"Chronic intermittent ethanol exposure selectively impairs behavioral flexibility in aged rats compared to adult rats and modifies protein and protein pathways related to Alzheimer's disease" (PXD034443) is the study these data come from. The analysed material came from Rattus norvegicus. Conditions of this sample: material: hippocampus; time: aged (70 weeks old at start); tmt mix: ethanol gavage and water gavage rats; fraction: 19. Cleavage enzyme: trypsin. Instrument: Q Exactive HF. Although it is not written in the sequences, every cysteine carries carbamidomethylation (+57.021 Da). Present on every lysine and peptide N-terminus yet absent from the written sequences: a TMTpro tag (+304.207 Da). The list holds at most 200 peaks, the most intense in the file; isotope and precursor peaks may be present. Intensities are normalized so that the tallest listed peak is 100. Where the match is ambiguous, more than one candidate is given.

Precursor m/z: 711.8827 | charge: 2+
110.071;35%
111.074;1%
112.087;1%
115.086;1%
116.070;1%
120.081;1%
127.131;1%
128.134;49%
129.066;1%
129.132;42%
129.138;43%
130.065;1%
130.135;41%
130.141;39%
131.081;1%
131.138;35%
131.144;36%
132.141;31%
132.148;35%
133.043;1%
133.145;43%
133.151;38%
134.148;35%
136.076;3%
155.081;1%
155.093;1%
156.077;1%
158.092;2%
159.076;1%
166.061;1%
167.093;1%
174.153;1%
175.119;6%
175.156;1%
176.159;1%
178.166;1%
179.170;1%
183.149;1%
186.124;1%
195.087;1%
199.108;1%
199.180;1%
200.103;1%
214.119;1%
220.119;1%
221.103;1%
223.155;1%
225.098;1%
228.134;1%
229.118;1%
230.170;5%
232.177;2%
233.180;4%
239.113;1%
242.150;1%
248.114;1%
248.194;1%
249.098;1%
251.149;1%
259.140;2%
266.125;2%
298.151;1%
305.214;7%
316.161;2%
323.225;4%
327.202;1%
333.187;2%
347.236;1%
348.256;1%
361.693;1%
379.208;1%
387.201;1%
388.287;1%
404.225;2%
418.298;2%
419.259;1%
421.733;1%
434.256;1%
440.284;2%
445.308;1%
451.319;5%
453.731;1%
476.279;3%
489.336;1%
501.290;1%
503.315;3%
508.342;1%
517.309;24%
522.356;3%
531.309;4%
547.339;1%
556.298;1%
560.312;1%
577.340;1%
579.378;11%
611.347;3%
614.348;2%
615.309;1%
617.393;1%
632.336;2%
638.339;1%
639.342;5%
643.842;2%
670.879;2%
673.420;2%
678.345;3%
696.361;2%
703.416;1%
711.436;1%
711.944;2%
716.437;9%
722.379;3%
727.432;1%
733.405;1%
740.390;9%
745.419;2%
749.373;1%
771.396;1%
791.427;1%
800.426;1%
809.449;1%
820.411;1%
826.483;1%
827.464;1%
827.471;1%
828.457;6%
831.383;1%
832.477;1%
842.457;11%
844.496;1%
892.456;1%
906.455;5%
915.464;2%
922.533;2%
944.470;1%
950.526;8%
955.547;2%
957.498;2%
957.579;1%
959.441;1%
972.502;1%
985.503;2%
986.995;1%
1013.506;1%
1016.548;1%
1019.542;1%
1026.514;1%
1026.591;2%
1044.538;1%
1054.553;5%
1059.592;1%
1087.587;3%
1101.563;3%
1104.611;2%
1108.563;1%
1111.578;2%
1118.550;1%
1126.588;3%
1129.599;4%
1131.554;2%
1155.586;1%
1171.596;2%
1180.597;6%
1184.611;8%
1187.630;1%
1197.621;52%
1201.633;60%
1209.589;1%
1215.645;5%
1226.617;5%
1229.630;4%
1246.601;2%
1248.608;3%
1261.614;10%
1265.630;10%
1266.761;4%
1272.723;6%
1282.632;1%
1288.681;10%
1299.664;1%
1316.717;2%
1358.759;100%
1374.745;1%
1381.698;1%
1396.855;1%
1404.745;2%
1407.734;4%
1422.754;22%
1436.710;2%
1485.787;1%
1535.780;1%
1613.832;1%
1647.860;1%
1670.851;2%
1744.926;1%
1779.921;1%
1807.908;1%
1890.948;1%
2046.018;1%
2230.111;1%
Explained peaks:
| m/z | ion |
|---|---|
| 175.119 | y1 +R |
| 333.187 | y3 +GT |
| 404.225 | y4 +A |
| 517.309 | y5 +L |
| 632.336 | y6 +D |
| 745.419 | y7 +L |
| 892.456 | y8 +M[+15.9949] |
| 531.309 | b2 +PE |
| 678.345 | b3 +M[+15.9949] |
| 791.427 | b4 +L |
| 906.455 | b5 +D |
| 1019.542 | b6 +L |
| 158.092 | y1-NH3 |
| 259.140 | y2-NH3 |
| 316.161 | y3-NH3 |
| 387.201 | y4-NH3 |
| 615.309 | y6-NH3 |
| 828.457 | y8-CH4SO |
| 957.498 | y9-CH4SO |
| 614.348 | b3-CH4SO |
| 727.432 | b4-CH4SO |
| 842.457 | b5-CH4SO |
| 955.547 | b6-CH4SO |
| 503.315 | a2 |
| 1422.754 | precursor |
| 112.087 | imm R-NH3 |
| 305.214 | whole tag |
| 127.131 | reporter ion |
| 128.134 | reporter ion |
| 129.132 | reporter ion |
| 129.138 | reporter ion |
| 130.135 | reporter ion |
| 130.141 | reporter ion |
| 131.138 | reporter ion |
| 131.144 | reporter ion |
| 132.141 | reporter ion |
| 132.148 | reporter ion |
| 133.145 | reporter ion |
| 133.151 | reporter ion |
| 134.148 | reporter ion |
Suggested sequence: PEM[+15.9949]LDLAGTR
Estimated confidence: very likely
Error: -0.0 ppm
Bonds covered: 7 of 9
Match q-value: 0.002
Protein: Microtubule-associated protein 2 (Map2, P15146)
Residues: 811-820
Organism: Rattus norvegicus
Specificity: one end was not made by the enzyme
Residues the ladder does not order: P1-E2, G8-T9